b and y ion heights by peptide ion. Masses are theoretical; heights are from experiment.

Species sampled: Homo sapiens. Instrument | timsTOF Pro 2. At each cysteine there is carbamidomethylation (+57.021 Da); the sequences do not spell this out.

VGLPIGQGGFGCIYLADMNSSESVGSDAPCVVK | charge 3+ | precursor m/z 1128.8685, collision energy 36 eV
246.181   37 [y(2)+]; 270.181   38 [b(3)+]; 345.250   60 [y(3)+]; 480.318   35 [b(5)+]
505.280   26 [y(4)+]; 516.263   35 [y(10)++]; 537.340   32 [b(6)+]; 602.333   74 [y(5)+]
665.398   37 [b(7)+]; 667.816   59 [y(13)++]; 673.370   19 [y(6)+]; 711.332   47 [y(14)++]
722.420   4 [b(8)+]; 788.397   43 [y(7)+]; 833.874   47 [y(16)++]; 875.429   44 [y(8)+]
926.509   14 [b(10)+]; 926.906   46 [y(18)++]; 932.451   100 [y(9)+]; 1031.519   26 [y(10)+]
1118.551   25 [y(11)+]; 1121.522   25 [y(21)++]; 1143.562   28 [b(12)+]; 1201.537   34 [y(22)++]
1247.594   32 [y(12)+]; 1256.646   33 [b(13)+]; 1332.093   24 [y(25)++]; 1334.626   20 [y(13)+]
1419.709   17 [b(14)+]; 1421.658   4 [y(14)+]; 1453.144   54 [y(28)++]; 1532.793   21 [b(15)+]
1535.701   9 [y(15)+]; 1603.830   29 [b(16)+]

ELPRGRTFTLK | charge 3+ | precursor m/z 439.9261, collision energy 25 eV
383.235   67 [y(6)++]; 479.267   100 [b(8)++]; 489.796   50 [y(8)++]; 529.791   74 [b(9)++]
538.322   49 [y(9)++]; 586.333   87 [b(10)++]; 594.864   64 [y(10)++]; 709.410   54 [b(6)+]
822.483   27 [y(7)+]

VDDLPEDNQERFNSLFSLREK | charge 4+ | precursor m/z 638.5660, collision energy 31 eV
276.155   70 [y(2)+]; 330.130   86 [b(3)+]; 443.214   60 [b(4)+]; 490.282   71 [y(8)++]
632.373   46 [y(5)+]; 698.888   21 [y(11)++]; 763.410   34 [y(12)++]; 779.441   43 [y(6)+]
898.379   51 [b(8)+]; 941.974   100 [y(15)++]; 979.557   5 [y(8)+]; 1006.495   49 [y(16)++]
1055.022   83 [y(17)++]; 1111.564   78 [y(18)++]; 1240.668   43 [y(10)+]

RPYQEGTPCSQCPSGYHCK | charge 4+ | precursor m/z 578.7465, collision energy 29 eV
366.177   97 [b(6)++]; 376.163   59 [y(6)++]; 416.701   59 [b(7)++]; 417.224   84 [b(3)+]
545.283   51 [b(4)+]; 652.788   60 [b(11)++]; 664.287   68 [y(5)+]; 674.326   41 [b(5)+]
692.266   63 [y(11)++]; 731.347   72 [b(6)+]; 740.792   70 [y(12)++]; 751.319   100 [y(6)+]
791.316   65 [y(13)++]; 819.827   31 [y(14)++]; 832.395   65 [b(7)+]; 848.372   89 [y(7)+]
1008.403   31 [y(8)+]; 1383.524   21 [y(11)+]

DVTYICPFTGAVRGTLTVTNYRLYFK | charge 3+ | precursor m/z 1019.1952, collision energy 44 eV
316.150   7 [b(3)+]; 457.245   70 [y(3)+]; 479.214   64 [b(4)+]; 592.298   100 [b(5)+]
652.854   35 [y(10)++]; 752.328   59 [b(6)+]; 788.430   81 [y(13)++]; 1030.568   76 [y(18)++]
1104.584   64 [y(8)+]; 1152.629   55 [y(20)++]; 1232.644   43 [y(21)++]; 1370.718   69 [y(23)++]
1421.241   64 [y(24)++]

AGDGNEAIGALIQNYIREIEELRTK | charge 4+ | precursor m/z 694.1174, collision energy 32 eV
244.093   85 [b(3)+]; 517.346   62 [y(4)+]; 544.200   48 [b(6)+]; 615.237   85 [b(7)+]
643.875   100 [y(10)++]; 725.407   72 [y(11)++]; 728.321   48 [b(8)+]; 775.431   35 [y(6)+]
785.342   72 [b(9)+]; 846.457   72 [y(13)++]; 856.380   49 [b(10)+]; 902.999   58 [y(14)++]
959.541   45 [y(15)++]; 969.464   75 [b(11)+]; 995.060   68 [y(16)++]; 1023.571   55 [y(17)++]

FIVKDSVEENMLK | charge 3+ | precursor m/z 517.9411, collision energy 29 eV
581.293   34 [b(10)++]; 596.798   66 [y(10)++]; 603.350   40 [b(5)+]; 646.332   100 [y(11)++]
702.874   22 [y(12)++]; 763.365   74 [y(6)+]; 862.434   27 [y(7)+]; 949.466   54 [y(8)+]
1064.493   42 [y(9)+]